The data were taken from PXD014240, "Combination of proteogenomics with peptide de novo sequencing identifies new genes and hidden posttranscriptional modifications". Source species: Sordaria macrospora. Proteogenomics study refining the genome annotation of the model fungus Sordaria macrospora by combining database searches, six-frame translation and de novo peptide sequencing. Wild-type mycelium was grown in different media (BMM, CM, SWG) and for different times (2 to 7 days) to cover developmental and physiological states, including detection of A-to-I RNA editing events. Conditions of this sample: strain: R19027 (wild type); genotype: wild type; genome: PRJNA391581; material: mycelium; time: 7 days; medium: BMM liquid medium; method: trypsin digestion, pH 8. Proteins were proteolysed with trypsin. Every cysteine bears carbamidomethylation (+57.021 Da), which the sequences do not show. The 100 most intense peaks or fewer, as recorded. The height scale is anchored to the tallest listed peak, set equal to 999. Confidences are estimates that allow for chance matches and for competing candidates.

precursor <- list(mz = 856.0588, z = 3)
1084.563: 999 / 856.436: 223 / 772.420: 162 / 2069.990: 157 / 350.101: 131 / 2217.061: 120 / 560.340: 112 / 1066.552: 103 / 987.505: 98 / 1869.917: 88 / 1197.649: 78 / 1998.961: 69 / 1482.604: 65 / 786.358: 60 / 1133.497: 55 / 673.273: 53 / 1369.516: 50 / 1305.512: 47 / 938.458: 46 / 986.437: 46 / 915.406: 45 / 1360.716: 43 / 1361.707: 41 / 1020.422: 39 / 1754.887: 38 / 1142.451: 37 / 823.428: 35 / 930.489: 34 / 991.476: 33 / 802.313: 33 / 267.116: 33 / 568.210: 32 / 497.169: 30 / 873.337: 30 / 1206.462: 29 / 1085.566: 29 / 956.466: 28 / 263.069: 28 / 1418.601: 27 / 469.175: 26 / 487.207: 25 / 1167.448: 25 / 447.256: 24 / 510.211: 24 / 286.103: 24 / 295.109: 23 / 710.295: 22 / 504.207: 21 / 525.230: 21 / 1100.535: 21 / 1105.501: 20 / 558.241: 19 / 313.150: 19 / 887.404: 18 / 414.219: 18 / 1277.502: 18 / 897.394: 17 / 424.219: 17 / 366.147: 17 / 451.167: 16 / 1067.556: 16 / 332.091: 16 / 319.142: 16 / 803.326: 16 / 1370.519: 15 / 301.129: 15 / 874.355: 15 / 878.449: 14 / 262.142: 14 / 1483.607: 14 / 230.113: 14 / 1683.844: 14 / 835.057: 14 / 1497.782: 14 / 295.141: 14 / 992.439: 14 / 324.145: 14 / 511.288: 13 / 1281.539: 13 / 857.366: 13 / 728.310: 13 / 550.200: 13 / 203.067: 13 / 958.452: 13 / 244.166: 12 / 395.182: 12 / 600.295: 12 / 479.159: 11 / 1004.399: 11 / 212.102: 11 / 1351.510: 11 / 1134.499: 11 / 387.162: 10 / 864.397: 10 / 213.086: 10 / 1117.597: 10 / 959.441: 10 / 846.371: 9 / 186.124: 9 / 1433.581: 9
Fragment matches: 186.124 [internal-GK]; 203.067 [b2]; 212.102 [internal-PGG]; 213.086 [internal-PD]; 262.142 [y2]; 263.069 [internal-DM(ox)]; 267.116 [internal-M(ox)F-CO]; 286.103 [b3-CH4SO]; 295.109 [internal-M(ox)F]; 301.129 [internal-HY]; 313.150 [internal-PGGT]; 324.145 [internal-WH]; 332.091 [b3-H2O]; 350.101 [b3]; 366.147 [internal-M(ox)FA]; 395.182 [internal-AWH]; 447.256 [y4]; 469.175 [a4]; 479.159 [b4-H2O]; 487.207 [internal-WHY]; 497.169 [b4]; 504.207 [b5-CH4SO]; 510.211 [internal-N(deam)AWH]; 511.288 [internal-PDLGK]; 525.230 [internal-PGGTPD]; 550.200 [b5-H2O]; 560.340 [y5]; 568.210 [b5]; 600.295 [internal-WHYI]; 772.420 [y7]; 930.489 [y9]; 987.505 [y10]; 991.476 [y18-NH3++]; 1066.552 [y11-H2O]; 1067.556 [y11-H2O iso1]; 1084.563 [y11]; 1085.566 [y11 iso1]; 1142.451 [b10-CH4SO]; 1197.649 [y12]; 1206.462 [b10]; 1305.512 [b11-CH4SO]; 1351.510 [b11-H2O]; 1360.716 [y13]; 1369.516 [b11]; 1370.519 [b11 iso1]; 1418.601 [b12-CH4SO]; 1482.604 [b12]; 1483.607 [b12 iso1]; 1497.782 [y14]; 1683.844 [y15]; 1754.887 [y16]; 1869.917 [y17]; 1998.961 [y18]; 2069.990 [y19]; 2217.061 [y20]
Call: SDM(ox)FAEN(deam)AWHYIPGGTPDLGKDK - 95%
Modifications: oxidation on M3 and deamidation on N7; Formula: C114H164N28O38S; Monoisotopic mass: 2565.1482 Da; Backbone bonds with an ion: 17 of 22; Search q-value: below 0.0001; Measured neutral mass: 2565.155 Da